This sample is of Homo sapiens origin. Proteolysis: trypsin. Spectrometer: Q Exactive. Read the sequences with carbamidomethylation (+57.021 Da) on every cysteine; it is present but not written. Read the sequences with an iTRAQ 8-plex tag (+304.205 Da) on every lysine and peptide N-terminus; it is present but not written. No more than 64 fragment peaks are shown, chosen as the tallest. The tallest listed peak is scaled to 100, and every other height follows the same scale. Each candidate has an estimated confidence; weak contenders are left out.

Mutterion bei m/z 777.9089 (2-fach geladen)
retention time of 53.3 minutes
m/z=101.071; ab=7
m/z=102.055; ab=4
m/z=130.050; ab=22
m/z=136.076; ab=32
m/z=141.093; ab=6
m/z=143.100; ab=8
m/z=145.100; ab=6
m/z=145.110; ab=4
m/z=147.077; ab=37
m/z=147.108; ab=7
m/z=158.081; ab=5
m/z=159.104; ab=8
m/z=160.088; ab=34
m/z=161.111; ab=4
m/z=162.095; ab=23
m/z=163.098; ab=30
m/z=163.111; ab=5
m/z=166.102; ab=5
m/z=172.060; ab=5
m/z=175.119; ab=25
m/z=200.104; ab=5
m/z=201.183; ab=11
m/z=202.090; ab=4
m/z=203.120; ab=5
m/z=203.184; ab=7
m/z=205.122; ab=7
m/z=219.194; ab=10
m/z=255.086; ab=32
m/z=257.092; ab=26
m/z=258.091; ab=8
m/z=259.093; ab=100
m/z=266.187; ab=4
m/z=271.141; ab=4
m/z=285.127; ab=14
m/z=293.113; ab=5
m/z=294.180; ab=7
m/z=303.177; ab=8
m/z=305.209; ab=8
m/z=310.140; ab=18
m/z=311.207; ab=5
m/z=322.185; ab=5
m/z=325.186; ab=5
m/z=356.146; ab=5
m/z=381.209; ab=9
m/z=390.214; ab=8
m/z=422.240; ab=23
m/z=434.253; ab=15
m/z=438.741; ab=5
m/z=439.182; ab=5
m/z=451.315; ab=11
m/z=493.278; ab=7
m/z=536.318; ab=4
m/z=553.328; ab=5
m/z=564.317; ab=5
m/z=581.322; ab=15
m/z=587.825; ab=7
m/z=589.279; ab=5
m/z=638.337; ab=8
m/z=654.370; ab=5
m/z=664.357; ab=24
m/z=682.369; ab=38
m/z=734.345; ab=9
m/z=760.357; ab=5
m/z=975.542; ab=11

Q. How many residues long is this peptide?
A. Number of residues: 11.

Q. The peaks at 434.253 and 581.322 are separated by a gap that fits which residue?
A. They sit 147.069 apart, and that matches phenylalanine (F) (residue mass 147.068).

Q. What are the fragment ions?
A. imm. Q at 101.071 | imm. E at 102.055 | y1-NH3 at 130.050 | imm. Y at 136.076 | y1 at 147.077 | int QAA at 271.141 | y2-NH3 at 293.113 | int PPV at 294.180 | tag ion at 305.209 | y2 at 310.140 | int PVQ at 325.186 | int PPVQ at 422.240 | b1 at 434.253 | int PPVQA at 493.278 | a2 at 553.328 | b2 at 581.322 | a3 at 654.370 | b3-H2O at 664.357 | b3 at 682.369 | b6 at 975.542

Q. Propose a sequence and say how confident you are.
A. {"EFTPPVQAAYQ": "99%"}

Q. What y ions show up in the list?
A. y1 and y2.